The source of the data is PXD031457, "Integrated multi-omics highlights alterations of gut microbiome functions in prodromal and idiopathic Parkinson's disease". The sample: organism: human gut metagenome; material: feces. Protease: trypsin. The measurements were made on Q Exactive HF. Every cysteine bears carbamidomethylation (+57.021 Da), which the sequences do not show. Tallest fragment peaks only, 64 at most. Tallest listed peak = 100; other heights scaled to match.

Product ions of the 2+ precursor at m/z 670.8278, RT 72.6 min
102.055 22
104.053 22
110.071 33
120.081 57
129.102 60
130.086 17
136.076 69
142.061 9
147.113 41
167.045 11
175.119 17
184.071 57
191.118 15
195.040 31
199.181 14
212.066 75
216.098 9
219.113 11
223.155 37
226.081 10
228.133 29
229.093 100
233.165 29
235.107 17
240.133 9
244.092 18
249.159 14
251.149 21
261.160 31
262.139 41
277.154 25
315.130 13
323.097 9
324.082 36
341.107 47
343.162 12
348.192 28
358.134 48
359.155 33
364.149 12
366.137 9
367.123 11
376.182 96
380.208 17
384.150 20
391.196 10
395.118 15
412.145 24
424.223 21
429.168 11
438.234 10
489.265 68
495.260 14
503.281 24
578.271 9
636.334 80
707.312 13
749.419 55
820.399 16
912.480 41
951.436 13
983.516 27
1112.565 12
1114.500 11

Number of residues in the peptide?
Number of residues: 11.

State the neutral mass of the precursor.
That works out to 1339.641 Da: (m/z − 1.00728) × 2.

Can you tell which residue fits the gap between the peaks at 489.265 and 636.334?
The gap is 147.069, which matches phenylalanine (F), residue mass 147.068.

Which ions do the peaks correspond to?
ion	m/z
y1 +K	147.11
y2 +D	262.14
y3 +N	376.18
y4 +I	489.27
y5 +F	636.33
y6 +L	749.42
y7 +Y	912.48
y8 +A	983.52
y9 +E	1112.57
b2 +NN	229.09
b3 +E	358.13
b4 +A	429.17
y1-H2O	129.10
y1-NH3	130.09
y3-NH3	359.16
b2-NH3	212.07
b3-NH3	341.11
b4-NH3	412.15
int NE-CO	216.10
int NE-H2O	226.08
int IN	228.13
int LF-CO	233.17
int AY	235.11
int NE	244.09
int YL-CO	249.16
int LF	261.16
int YL	277.15
int NEA	315.13
int IND	343.16
int AYL	348.19
int EAY	364.15
int YLF	424.22
int AYLF	495.26
immonium E	102.06
immonium F	120.08
immonium Y	136.08

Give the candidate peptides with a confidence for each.
NNEAYLFINDK
Confidence: confident, 99%

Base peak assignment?
Identity of m/z 229.093: b2 - the first 2 residues (NN), charge 1+.

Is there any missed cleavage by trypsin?
Missed sites: 0.

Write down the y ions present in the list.
y1, y2, y3, y4, y5, y6, y7, y8 and y9.